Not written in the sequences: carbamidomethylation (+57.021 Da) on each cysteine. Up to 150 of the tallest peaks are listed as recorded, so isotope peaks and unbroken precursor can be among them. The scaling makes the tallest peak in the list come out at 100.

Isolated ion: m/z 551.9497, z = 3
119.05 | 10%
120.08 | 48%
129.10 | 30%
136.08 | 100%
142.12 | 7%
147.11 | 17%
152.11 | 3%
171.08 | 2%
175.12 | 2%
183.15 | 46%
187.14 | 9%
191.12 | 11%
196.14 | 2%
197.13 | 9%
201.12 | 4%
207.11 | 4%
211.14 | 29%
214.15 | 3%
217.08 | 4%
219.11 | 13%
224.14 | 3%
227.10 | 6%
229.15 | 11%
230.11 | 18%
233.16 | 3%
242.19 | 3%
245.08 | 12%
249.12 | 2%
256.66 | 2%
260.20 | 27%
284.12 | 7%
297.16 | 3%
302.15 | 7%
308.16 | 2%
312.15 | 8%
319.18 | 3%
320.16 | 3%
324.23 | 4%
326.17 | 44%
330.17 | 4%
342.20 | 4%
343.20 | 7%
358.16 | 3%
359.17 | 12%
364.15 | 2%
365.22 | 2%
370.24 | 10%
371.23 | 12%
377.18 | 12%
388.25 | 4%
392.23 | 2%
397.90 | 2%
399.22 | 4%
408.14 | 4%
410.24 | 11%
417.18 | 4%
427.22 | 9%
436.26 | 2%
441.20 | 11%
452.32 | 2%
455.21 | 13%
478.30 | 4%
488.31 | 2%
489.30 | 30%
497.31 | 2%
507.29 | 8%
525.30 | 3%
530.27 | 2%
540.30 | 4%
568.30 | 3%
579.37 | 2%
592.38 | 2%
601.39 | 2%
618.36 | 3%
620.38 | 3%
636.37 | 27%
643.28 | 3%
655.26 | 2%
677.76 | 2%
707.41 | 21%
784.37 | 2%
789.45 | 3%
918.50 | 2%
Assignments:
| m/z | ion |
|---|---|
| 147.11 | y1 |
| 260.20 | y2 |
| 388.25 | y3 |
| 489.30 | y4 |
| 636.37 | y5 |
| 707.41 | y6 |
| 330.17 | b3 |
| 427.22 | b4 |
| 540.30 | b5 |
| 784.37 | b7 |
| 129.10 | y1-18 |
| 242.19 | y2-18 |
| 370.24 | y3-18 |
| 371.23 | y3-17 |
| 618.36 | y5-18 |
| 197.13 | b2-18 |
| 312.15 | b3-18 |
| 187.14 | a2 |
| 399.22 | a4 |
| 183.15 | PI-28 internal |
| 191.12 | AF-28 internal |
| 211.14 | PI internal |
| 217.08 | TD internal |
| 219.11 | AF internal |
| 230.11 | TQ internal |
| 245.08 | DE internal |
| 249.12 | FT internal |
| 302.15 | AFT-18 internal |
| 320.16 | AFT internal |
| 326.17 | DPI internal |
| 343.20 | TQL internal |
| 358.16 | IDE internal |
| 359.17 | FTQ-18 internal |
| 364.15 | EYA internal |
| 377.18 | FTQ internal |
| 408.14 | DEY internal |
| 441.20 | DPID internal |
| 455.21 | PIDE internal |
| 120.08 | F immonium |
| 136.08 | Y immonium |
Possible identities:
* LTDPIDEYAFTQLK	99%
Formula: C76H116N16O25
Calculated mass: 1652.8298 Da
Backbone bonds with an ion: 10 of 13
Peptide ends: one end was not made by the enzyme

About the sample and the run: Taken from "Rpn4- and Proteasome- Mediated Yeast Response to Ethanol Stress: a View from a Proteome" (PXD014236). Organism(s): Saccharomyces cerevisiae. Digestion: trypsin. Mass spectrometer: Q Exactive HF.